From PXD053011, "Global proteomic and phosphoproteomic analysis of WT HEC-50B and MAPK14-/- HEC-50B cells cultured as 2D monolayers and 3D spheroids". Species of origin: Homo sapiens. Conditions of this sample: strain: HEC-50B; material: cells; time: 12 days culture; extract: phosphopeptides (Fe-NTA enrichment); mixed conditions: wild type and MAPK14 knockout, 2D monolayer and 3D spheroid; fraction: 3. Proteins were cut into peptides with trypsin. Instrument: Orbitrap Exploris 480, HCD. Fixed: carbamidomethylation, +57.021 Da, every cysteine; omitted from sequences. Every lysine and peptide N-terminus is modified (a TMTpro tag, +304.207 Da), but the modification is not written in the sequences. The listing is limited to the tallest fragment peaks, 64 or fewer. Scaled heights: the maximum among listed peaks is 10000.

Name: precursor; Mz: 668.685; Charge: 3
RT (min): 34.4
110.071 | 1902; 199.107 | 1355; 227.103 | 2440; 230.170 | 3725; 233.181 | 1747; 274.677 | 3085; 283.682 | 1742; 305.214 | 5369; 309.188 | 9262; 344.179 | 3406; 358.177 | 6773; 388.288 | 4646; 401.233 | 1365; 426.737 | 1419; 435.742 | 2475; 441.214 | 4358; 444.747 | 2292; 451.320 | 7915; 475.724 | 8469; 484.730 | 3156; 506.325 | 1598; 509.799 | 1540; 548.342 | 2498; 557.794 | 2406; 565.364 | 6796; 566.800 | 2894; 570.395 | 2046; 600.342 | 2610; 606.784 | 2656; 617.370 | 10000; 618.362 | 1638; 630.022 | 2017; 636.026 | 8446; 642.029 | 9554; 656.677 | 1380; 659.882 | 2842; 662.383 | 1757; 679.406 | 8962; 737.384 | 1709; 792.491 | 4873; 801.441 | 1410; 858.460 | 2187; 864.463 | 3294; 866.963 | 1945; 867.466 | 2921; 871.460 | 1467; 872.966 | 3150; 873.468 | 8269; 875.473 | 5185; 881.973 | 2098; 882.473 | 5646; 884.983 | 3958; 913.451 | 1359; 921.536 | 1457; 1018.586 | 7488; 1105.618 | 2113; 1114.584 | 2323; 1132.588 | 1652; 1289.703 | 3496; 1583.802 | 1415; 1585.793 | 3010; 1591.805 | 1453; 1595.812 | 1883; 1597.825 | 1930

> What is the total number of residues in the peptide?
It has 12 residues.

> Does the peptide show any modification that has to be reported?
Yes, record phosphorylation on S3.

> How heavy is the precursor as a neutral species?
2003.033 Da, from (m/z − 1.00728) × 3.

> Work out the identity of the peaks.
int. PE-CO: 199.107
int. PE: 227.103
b2++: 274.677
intact tag: 305.214
b3-H3PO4++: 309.188
b3++: 358.177
b5-H3PO4++: 401.233
b5-H2O++: 441.214
b6-H3PO4++: 444.747
y1: 451.320
b6-H2O++: 484.730
y6++: 509.799
b8-H3PO4++: 557.794
y2: 565.364
b8++: 606.784
b3-H3PO4: 617.370
prec-H3PO4+++: 636.026
y3-NH3: 662.383
y3: 679.406
y4: 792.491
y5: 921.536
y6: 1018.586
y7: 1105.618
b8-H3PO4: 1114.584
y9: 1289.703

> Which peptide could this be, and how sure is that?
SRS[Phospho]PSSPELNNK
Assignment confidence: 0.98
Could also be: none

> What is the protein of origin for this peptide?
Serine/arginine repetitive matrix protein 2 (SRRM2, Q9UQ35), residues 1497 to 1508.

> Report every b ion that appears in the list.
b2, b3 and b8.

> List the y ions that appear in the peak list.
y1, y2, y3, y4, y5, y6, y7 and y9.